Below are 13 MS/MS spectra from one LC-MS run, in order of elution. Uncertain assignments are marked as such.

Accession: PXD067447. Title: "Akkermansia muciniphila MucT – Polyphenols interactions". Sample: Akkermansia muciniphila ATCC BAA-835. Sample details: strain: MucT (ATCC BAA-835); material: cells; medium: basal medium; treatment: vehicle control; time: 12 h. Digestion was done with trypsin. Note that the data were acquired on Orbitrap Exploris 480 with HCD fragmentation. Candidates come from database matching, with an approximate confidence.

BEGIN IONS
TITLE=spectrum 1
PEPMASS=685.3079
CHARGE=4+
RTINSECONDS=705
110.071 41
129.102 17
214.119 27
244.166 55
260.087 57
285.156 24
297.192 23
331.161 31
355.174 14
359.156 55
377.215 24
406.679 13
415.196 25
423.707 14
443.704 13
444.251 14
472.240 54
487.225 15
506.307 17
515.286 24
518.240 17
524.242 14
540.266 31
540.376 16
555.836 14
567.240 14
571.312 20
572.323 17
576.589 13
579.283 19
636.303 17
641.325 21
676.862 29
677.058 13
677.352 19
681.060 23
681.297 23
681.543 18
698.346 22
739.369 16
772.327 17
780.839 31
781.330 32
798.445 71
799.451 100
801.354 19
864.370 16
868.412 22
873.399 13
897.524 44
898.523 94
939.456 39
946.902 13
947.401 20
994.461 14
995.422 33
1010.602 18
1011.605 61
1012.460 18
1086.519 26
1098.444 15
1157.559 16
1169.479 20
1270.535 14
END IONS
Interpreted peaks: imm. H (110.07), y9-17 (995.42), y15(2+) (780.84), b7-17(2+) (415.20), y3 (377.22), y6 (698.35), y5 (641.33), y19(2+) iso1 (947.40), y11-17 (1169.48), y7 (801.35), y9 (1012.46), b15(3+) (518.24), y15-17(2+) (772.33), y10-17 (1098.44), b9-17(2+) (487.23), b7(2+) (423.71), y19(2+) (946.90), b8-17(2+) (443.70)
Rank 1: LRKCQNCGSSTPGHT(-h2o)ACPNCGTYTTR
Confidence in the match: 0.30

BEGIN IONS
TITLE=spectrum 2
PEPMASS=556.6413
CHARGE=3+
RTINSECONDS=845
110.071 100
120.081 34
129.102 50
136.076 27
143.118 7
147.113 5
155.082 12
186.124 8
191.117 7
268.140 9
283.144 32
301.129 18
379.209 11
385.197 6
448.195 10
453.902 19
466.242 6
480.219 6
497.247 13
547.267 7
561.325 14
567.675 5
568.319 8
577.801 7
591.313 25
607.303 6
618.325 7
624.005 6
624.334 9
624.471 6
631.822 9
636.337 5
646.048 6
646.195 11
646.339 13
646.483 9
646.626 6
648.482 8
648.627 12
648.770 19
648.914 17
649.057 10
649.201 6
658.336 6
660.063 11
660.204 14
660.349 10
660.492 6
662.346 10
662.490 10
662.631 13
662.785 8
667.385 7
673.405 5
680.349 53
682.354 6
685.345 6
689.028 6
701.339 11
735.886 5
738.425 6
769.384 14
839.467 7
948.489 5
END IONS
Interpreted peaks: imm. H (110.07), y1-18 (129.10), imm. F (120.08), imm. Y (136.08), b2 (301.13), y11(2+) (561.33), b6 (701.34), b3 (448.20), y5 (568.32), y2-18 (186.12), b4 (547.27), y6 (667.39), y8 (839.47), y7 (738.43), y1 (147.11)
Rank 1: YHFVPGKTAVLHNGK
Confidence in the match: 0.98

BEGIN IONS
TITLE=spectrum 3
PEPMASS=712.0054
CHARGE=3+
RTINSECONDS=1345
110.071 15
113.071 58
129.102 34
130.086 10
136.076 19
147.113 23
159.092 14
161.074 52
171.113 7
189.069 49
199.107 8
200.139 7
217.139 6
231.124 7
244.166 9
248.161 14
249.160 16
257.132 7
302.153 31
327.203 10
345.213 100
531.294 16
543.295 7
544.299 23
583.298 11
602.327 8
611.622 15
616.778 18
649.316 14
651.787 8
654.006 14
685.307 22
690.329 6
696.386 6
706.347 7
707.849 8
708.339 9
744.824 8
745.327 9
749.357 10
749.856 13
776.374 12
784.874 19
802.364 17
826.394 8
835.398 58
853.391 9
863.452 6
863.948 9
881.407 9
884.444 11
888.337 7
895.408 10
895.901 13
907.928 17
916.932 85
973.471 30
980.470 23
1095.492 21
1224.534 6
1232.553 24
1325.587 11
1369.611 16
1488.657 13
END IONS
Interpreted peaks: y3 (345.21), y15(2+) (916.93), y14(2+) (835.40), a2 (161.07), b2 (189.07), y1-18 (129.10), b3 (302.15), y16(2+) (973.47), y10 (1232.55), y8 (980.47), y1 (147.11), y11(2+) (685.31), y9 (1095.49), y13(2+) (784.87), imm. Y (136.08), y10(2+) (616.78), b14(2+) (802.36), y15-18(2+) (907.93), y11 (1369.61), y4 (531.29), imm. H (110.07), y15(3+) (611.62), y16(3+) (649.32), y2 (248.16), imm. W (159.09), y12(2+) iso1 (749.86), y6 (776.37), b8-18 (884.44), y3-18 (327.20), b15(2+) (895.41), y12(2+) (749.36), y1-17 (130.09), y14-18(2+) (826.39), int. PT (199.11), y5 (602.33), int. AK (200.14), int. PT-28 (171.11)
Rank 1: GMIYTAKHHDGFC(pam)AWPTK
Confidence in the match: 0.75

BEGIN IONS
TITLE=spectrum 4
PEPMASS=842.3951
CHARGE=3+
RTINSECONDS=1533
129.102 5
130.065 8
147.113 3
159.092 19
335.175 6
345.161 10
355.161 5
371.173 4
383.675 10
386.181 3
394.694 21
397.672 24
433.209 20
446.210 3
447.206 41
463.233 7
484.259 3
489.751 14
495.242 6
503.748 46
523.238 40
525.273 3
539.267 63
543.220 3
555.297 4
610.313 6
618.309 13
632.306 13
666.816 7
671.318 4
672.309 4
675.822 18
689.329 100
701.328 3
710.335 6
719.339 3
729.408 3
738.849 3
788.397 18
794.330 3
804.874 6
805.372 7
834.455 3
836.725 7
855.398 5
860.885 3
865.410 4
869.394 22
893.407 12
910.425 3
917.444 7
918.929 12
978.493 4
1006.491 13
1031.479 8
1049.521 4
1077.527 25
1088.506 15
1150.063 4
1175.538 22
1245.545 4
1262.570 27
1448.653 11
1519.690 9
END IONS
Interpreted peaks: y6 (689.33), b9(2+) (539.27), b8(2+) (503.75), b7(2+) (447.21), b4 (523.24), y12 (1262.57), b9 (1077.53), b6(2+) (397.67), y11 (1175.54), b15(2+) (869.39), imm. W (159.09), y7 (788.40), b11(2+) (675.82), y10 (1088.51), b8 (1006.49), b10(2+) (632.31), b7 (893.41), b16(2+) (918.93), y13 (1448.65), y14 (1519.69), y9 (1031.48), b14(2+) iso1 (805.37), y8 (917.44), y4 (463.23), precursor-17(3+) (836.73), b11-18(2+) (666.82), b14(2+) (804.87), y3 (335.18), a4 (495.24), b12-18(2+) (710.34), y1-18 (129.10), int. PEQ (355.16), int. PC(pam)V (371.17), a8 (978.49), a7 (865.41), y6-17 (672.31), y12-17 (1245.55), y6-18 (671.32), int. PC(pam)VIA (555.30), y1 (147.11), b12(2+) (719.34), int. PC(pam)VI (484.26), b13-18(2+) (738.85), b6 (794.33), y4-17 (446.21), int. PEQGM (543.22), b3 (386.18), b15-17(2+) (860.89)
Rank 1: DRNHPC(pam)VIAWSSGNEVPEQGMK
Confidence in the match: 0.75

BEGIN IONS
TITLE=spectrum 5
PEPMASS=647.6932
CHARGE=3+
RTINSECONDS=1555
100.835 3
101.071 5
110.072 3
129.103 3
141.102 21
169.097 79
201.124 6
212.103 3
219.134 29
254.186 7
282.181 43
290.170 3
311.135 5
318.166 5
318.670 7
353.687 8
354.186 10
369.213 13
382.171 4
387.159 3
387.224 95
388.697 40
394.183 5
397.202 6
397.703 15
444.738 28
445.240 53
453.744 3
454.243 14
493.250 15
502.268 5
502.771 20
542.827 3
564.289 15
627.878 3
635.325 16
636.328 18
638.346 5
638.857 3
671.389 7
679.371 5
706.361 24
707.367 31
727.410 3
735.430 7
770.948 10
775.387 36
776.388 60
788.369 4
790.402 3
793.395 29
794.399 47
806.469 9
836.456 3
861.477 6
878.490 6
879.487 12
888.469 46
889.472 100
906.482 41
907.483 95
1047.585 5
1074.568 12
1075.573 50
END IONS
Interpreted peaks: y14(2+) (770.95), y15(2+) (806.47), y12(2+) (671.39), y13(2+) (735.43), y16-18(2+) (861.48), imm. Q (101.07), b3-18 (311.14), b4-18 (382.17), y9(2+) (542.83), y11(2+) (627.88)
Rank 1: EAQAAQSAVTPVLETRLR picked at isotope +1
Confidence in the match: 0.80

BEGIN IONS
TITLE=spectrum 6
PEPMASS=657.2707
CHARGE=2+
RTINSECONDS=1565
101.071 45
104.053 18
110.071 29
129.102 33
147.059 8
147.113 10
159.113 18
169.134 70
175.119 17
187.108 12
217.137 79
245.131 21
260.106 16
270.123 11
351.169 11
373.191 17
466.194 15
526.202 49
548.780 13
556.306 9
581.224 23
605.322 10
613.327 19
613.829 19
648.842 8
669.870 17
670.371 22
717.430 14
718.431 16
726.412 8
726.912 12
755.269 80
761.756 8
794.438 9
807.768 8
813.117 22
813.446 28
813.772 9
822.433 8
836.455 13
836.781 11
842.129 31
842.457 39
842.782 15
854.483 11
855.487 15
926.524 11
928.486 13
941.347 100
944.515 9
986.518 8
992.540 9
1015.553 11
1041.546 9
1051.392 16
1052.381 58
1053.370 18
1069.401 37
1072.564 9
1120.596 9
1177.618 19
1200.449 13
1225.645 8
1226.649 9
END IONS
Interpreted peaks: y7 (941.35), y6 (755.27), a2 (217.14), y8-17 (1052.38), y8-18(2+) (526.20), imm. Q (101.07), y8 (1069.40), y1-18 (129.10), y5 (581.22), b2 (245.13), imm. M (104.05), b3 (373.19), int. MQ (260.11), y8-18 (1051.39), y4 (466.19), y9 (1200.45), y3 (351.17), y1 (147.11)
Rank 1: LMQWC(pam)DDCTK
Confidence in the match: 0.75

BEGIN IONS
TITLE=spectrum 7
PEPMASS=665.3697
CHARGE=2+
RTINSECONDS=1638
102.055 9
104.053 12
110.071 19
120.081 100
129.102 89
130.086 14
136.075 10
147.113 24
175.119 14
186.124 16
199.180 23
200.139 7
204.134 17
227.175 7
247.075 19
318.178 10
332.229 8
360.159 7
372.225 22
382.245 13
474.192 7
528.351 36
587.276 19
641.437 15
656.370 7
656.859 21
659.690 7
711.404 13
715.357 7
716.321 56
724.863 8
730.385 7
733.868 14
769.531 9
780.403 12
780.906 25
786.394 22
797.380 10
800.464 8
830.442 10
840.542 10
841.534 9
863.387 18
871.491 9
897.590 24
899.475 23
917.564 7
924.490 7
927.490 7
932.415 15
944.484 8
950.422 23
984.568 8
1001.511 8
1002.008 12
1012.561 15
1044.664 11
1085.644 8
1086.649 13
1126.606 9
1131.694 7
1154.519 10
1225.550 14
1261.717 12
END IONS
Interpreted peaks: y1-18 (129.10), y1 (147.11), b8 (899.48), b7 (786.39), precursor-17(2+) (656.86), y2 (204.13), y2-18 (186.12), b9 (1012.56), y1-17 (130.09), y3 (318.18), imm. E (102.06), b10 (1126.61), a9 (984.57), precursor-18(2+) (656.37), b6 (715.36)
Rank 1: RAEC(pam)LAAILNGK
Confidence in the match: 0.65

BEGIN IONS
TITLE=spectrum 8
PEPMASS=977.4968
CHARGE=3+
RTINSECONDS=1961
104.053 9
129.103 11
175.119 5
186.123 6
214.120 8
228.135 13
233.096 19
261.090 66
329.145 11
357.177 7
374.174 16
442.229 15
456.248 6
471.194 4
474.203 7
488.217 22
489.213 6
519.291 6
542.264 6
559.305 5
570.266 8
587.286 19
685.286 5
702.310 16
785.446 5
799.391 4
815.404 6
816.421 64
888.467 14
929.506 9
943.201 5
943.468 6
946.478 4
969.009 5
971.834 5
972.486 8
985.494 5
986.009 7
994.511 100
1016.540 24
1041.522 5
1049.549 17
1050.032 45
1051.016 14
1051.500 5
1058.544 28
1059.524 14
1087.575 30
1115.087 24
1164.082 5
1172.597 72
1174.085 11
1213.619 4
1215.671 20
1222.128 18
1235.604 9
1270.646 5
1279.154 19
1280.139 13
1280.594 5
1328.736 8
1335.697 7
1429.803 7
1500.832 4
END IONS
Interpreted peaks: y19(2+) (994.51), y22(2+) (1172.60), b2 (261.09), y8 (816.42), y20-17(2+) (1050.03), y11 (1087.58), y20(2+) (1058.54), y21(2+) (1115.09), y10 (1016.54), b4 (488.22), y12 (1215.67), b5 (587.29), y24(2+) (1279.15), a2 (233.10), y23(2+) (1222.13), b3 (374.17), b6 (702.31), int. INVD (442.23), y17(2+) (888.47), int. IN (228.14), int. NVD (329.15), y9 (929.51), imm. M (104.05), b5-17 (570.27), int. NV (214.12), y14 (1429.80), int. EIN (357.18), y25(2+) (1335.70), b7 (815.40), y9-18(2+) (456.25), y5 (519.29), int. NV-28 (186.12), b6-17 (685.29), y1 (175.12), y22-17(2+) (1164.08), y24-17(2+) (1270.65), y15 (1500.83), y8-17 (799.39), y23-17(2+) (1213.62), b4-17 (471.19)
Rank 1: MEINVDIQPDC(pam)TATLKASIPAETTAAR
Confidence in the match: 0.70

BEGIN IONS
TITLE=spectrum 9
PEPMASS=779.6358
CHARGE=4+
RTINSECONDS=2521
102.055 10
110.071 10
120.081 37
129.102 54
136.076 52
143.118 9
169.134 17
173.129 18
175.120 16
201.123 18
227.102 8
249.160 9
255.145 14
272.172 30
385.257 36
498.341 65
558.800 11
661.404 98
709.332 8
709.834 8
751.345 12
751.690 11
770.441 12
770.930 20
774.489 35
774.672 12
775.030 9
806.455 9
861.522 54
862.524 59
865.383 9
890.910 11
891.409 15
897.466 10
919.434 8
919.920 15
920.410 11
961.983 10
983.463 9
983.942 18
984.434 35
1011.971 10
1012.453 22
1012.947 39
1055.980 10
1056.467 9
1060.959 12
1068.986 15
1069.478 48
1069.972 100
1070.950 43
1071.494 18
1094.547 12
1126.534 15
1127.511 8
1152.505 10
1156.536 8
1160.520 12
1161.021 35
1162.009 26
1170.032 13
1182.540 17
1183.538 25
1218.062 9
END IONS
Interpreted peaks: y5 (661.40), y4 (498.34), y7 iso1 (862.52), y7 (861.52), imm. Y (136.08), imm. F (120.08), y3 (385.26), b18(2+) (984.43), b22-18(2+) (1161.02), y6 (774.49), y2 (272.17), int. LS (201.12), int. LS-28 (173.13), y1 (175.12), y2-17 (255.15), b20-18(2+) (1060.96), imm. H (110.07)
Rank 1: FGGFGRQDVSM(ox)PHFTDGDGNLSLYLLPR picked at isotope +3
Confidence in the match: 0.50
Lower-ranked matches: FGGFGRQDVSMPH(ox)FTDGDGNLSLYLLPR picked at isotope +3 (confidence 0.35)

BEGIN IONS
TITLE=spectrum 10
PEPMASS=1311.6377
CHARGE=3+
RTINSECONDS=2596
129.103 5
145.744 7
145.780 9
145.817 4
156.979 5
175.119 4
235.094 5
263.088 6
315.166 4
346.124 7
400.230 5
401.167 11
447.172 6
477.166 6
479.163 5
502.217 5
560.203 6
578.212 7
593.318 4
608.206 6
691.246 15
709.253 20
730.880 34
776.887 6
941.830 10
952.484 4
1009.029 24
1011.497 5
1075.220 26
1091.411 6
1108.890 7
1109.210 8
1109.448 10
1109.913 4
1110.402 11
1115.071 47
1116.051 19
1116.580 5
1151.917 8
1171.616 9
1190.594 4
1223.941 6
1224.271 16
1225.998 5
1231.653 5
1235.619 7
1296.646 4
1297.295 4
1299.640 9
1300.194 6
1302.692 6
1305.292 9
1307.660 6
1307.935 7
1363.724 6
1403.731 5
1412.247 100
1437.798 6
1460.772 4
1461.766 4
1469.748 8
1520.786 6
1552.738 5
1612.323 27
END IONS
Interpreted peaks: y26(2+) (1412.25), y21(2+) (1115.07), y13(2+) (730.88), y30(2+) (1612.32), y19(2+) (1009.03), b6 (709.25), y34(3+) iso1 (1224.27), b6-18 (691.25), int. PSTD (401.17), precursor-18(3+) (1305.29), y22(2+) (1171.62), y27(2+) (1469.75), b3-18 (346.12), y23(2+) (1235.62), int. TDET (447.17), y34(3+) (1223.94), y25(2+) (1363.72), b2 (263.09), b10-18 (1091.41), b5 (608.21), int. MTDE (477.17), b4 (479.16), y4 (400.23), a2 (235.09), y26-17(2+) (1403.73), y18(2+) (952.48), y13 iso1 (1461.77), y13 (1460.77), y12-17 (1296.65), y1 (175.12), y11(2+) (593.32)
Rank 1: MMTDETPSTDPKQQIPDLSGLADFQFGPAWARPGAR picked at isotope +1
Confidence in the match: 0.90

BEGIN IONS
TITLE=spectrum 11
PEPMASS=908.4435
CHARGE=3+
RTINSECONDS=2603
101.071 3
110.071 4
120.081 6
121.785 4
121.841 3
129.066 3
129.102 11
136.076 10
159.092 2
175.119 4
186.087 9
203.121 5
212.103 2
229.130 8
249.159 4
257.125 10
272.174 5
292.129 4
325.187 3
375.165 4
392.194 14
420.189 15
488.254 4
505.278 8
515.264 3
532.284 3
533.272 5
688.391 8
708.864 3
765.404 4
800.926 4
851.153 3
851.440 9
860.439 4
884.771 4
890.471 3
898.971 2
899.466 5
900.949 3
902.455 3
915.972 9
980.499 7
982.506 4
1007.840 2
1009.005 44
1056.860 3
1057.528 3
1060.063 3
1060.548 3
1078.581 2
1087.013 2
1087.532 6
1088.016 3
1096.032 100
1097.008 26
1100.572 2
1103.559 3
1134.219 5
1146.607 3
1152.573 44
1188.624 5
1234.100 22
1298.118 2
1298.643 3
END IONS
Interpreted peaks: y19(2+) (1096.03), y18(2+) (1009.01), y20(2+) (1152.57), y21(2+) (1234.10), b5 (420.19), a5 (392.19), b4 (257.13), imm. Y (136.08), b3 (186.09), y16(2+) (915.97), a6 (505.28), y5 (688.39), a4 (229.13), y17(2+) (980.50), b6 (533.27), y2 (272.17), int. GAY (292.13), y1 (175.12), y14(2+) (800.93), y7 (860.44), y13(2+) (765.40), a2 (101.07), b2 (129.07), y4 (532.28), b6-18 (515.26), y12(2+) (708.86), b21-17(2+) (1088.02), y23(2+) (1298.12), y19-18(2+) (1087.01)
Rank 1: GAGAYIC(pam)GEETALLNSLEGDRPYPR
Confidence in the match: 0.90

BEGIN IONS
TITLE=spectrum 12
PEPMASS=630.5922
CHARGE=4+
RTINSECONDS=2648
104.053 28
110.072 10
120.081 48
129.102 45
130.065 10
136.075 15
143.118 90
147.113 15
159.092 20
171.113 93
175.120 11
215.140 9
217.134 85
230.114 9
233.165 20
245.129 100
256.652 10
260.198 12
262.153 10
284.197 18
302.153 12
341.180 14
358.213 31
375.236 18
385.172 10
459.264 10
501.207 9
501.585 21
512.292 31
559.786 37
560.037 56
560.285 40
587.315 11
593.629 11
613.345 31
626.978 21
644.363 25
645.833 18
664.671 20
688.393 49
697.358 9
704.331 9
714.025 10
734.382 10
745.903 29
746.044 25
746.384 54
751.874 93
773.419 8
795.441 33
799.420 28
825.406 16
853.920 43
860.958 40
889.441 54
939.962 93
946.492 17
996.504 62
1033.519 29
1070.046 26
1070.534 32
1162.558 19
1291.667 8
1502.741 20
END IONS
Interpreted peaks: y12(2+) (688.39), imm. F (120.08), y1-18 (129.10), y15(2+) (860.96), y14(2+) (795.44), y13(2+) (745.90), imm. M (104.05), b6 (799.42), y6 (644.36), imm. W (159.09), imm. Y (136.08), y1 (147.11), y2 (260.20), y12(3+) (459.26)
Rank 1: (+26)-YPWRGLMVDPARFFIPTADLK
Confidence in the match: 0.35

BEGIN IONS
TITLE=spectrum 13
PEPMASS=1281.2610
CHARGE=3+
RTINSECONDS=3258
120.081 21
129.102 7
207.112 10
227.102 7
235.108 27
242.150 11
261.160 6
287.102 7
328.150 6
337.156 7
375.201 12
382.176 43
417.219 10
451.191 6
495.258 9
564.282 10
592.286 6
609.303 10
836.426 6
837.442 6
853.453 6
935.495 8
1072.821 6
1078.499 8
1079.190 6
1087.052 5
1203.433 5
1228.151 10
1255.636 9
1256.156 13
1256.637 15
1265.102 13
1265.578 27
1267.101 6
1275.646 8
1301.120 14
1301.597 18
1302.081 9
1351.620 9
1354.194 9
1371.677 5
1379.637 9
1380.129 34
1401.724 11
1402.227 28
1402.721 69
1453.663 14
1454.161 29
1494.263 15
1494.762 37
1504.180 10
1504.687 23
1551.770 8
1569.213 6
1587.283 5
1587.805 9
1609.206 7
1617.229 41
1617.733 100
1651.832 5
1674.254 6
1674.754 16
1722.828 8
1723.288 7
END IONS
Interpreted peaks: y28(2+) iso1 (1617.73), b3 (382.18), y28(2+) (1617.23), y24(2+) (1380.13), y25(2+) iso1 (1454.16), y21(2+) (1265.58), b2 (235.11), y26(2+) iso1 (1504.69), imm. F (120.08), y29(2+) iso1 (1674.75), y25(2+) (1453.66), int. FLN (375.20), a2 (207.11), b5 (609.30), y26(2+) (1504.18), b4 (495.26), y23(2+) (1351.62), y29(2+) (1674.25), int. PET (328.15)
Rank 1: AYFLNPETFGTAPMFFLSTDLEENDEESRN(deam)ISR
Confidence in the match: 0.40
Lower-ranked matches: AYFLNPETFGTAPMFFLSTDLEEN(deam)DEESRNISR (confidence 0.35)